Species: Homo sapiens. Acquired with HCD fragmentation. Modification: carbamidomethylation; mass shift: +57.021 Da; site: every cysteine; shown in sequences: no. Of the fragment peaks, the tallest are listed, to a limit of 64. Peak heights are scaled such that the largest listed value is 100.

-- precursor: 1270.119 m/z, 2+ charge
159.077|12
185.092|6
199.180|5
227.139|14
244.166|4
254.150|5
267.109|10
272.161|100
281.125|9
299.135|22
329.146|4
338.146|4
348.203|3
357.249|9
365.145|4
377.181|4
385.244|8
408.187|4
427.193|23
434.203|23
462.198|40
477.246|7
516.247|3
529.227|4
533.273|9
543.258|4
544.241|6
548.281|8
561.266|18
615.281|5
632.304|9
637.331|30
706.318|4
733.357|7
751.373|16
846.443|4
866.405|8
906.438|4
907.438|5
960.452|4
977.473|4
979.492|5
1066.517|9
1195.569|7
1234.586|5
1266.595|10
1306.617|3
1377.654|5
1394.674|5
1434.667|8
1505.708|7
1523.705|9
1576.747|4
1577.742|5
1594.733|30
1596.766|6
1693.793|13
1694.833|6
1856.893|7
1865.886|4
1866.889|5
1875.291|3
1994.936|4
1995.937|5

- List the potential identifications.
  1. TGLIPSNYVAEQAESIDNPLHEAA (prob. 99%)

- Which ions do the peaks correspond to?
  427.193 = y4 | 637.331 = y6 +PL | 751.373 = y7 +N | 866.405 = y8 +D | 979.492 = y9 +I | 1066.517 = y10 +S | 1195.569 = y11 +E | 1266.595 = y12 +A | 1523.705 = y14 +EQ | 1594.733 = y15 +A | 1693.793 = y16 +V | 159.077 = b2 +TG | 272.161 = b3 +L | 385.244 = b4 +I | 846.443 = b8 | 733.357 = y7-H2O | 254.150 = b3-H2O | 244.166 = a3 | 357.249 = a4 | 185.092 = internal PS | 267.109 = internal HE | 281.125 = internal PSN-H2O | 299.135 = internal PSN | 329.146 = internal AEQ | 338.146 = internal HEA | 348.203 = internal PLH | 365.145 = internal SNY | 377.181 = internal NYV | 462.198 = internal PSNY | 477.246 = internal PLHE | 548.281 = internal PLHEA | 561.266 = internal PSNYV | 632.304 = internal PSNYVA

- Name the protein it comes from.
  Osteoclast-stimulating factor 1 (OSTF1, Q92882), residues 58 to 81.

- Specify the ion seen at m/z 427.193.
  That peak, m/z 427.193, is y4: the last 4 residues (HEAA), charge 1+.

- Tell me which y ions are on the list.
  y4, y6, y7, y8, y9, y10, y11, y12, y14, y15 and y16.

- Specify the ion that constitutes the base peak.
  The ion observed at m/z 272.161 is b3. It represents the first 3 residues (TGL), charge 1+.